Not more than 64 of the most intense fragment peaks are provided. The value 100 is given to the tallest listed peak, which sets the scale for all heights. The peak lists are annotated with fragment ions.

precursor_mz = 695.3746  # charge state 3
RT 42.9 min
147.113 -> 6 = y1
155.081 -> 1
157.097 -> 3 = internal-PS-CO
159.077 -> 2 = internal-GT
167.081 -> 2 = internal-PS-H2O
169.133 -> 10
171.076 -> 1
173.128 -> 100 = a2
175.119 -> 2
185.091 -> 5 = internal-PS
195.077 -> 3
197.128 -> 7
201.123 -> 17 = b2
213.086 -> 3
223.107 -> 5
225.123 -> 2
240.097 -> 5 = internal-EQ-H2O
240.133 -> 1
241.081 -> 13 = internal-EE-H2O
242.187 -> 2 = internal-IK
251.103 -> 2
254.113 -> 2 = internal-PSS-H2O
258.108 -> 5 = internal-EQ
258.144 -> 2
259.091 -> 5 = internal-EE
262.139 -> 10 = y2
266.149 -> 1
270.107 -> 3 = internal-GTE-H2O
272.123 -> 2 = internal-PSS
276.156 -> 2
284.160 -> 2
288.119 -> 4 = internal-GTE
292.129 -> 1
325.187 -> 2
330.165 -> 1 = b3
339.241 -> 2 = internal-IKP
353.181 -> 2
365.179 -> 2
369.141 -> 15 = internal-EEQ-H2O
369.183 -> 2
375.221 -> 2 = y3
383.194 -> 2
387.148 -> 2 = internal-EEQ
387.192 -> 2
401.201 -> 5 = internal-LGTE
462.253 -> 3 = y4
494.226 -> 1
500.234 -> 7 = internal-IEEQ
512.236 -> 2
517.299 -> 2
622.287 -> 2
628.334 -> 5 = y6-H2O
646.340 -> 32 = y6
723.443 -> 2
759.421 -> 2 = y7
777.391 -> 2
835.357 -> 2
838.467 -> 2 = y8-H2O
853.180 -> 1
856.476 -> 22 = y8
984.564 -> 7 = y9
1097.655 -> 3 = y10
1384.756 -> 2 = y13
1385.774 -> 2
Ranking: {"SIEEQLGTEIKPIPSSIDK": "near certain, 99%"}
Mods: none
Molecular formula: C91H154N22O33
Theoretical neutral mass: 2083.1049 Da
Error: -1.4 ppm
Intensity explained: 80%
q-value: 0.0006
Neutral mass: 2083.102 Da
Order not shown by the fragments: S1-I2, E4-L6, G7-E9, P14-S15

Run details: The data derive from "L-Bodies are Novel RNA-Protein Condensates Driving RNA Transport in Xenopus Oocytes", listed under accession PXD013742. In terms of species, the sample is from Xenopus laevis. Sample details: material: oocyte lysate, cross-linked, size-exclusion void-volume fractions; time: stage II oocyte. The protease used was trypsin. The spectra were recorded on Q Exactive.